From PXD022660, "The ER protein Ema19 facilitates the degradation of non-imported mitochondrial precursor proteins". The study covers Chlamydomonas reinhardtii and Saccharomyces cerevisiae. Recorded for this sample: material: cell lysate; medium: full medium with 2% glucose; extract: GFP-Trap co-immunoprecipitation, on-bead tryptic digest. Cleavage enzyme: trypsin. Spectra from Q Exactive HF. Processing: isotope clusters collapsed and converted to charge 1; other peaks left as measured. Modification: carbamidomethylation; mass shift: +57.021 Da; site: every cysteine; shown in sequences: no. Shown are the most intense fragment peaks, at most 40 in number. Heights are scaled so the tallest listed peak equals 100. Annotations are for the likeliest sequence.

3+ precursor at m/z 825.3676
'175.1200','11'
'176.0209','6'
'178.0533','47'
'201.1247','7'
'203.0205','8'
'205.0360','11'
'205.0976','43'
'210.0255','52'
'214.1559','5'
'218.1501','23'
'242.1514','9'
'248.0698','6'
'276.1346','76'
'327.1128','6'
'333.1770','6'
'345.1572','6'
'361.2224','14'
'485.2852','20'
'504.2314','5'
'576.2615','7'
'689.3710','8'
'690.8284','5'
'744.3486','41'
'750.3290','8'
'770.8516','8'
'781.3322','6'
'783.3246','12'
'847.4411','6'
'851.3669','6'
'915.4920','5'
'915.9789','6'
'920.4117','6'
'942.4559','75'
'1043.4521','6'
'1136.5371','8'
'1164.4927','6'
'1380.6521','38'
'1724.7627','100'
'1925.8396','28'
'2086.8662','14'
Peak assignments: 201.1247 [y2-NH3], 205.0976 [b2], 218.1501 [y2], 242.1514 [internal GAL], 248.0698 [internal CS], 276.1346 [b3], 333.1770 [y3], 345.1572 [internal ALC], 576.2615 [y5], 690.8284 [y13++], 744.3486 [y7], 750.3290 [b7], 770.8516 [y14++], 942.4559 [y9], 1043.4521 [y19++], 1136.5371 [y11], 1164.4927 [b22++], 1380.6521 [y13], 1724.7627 [y16], 1925.8396 [y18]
Sequence: FGALCSNPSCPFGHPTPANEDAK
Probability: 0.99
Other contenders: -
Chemical formula: C106H156N30O35S2
Calculated mass: 2473.0791 Da
Precursor error: +0.8 ppm
Matched intensity: 67%
Bond coverage: 14 of 22
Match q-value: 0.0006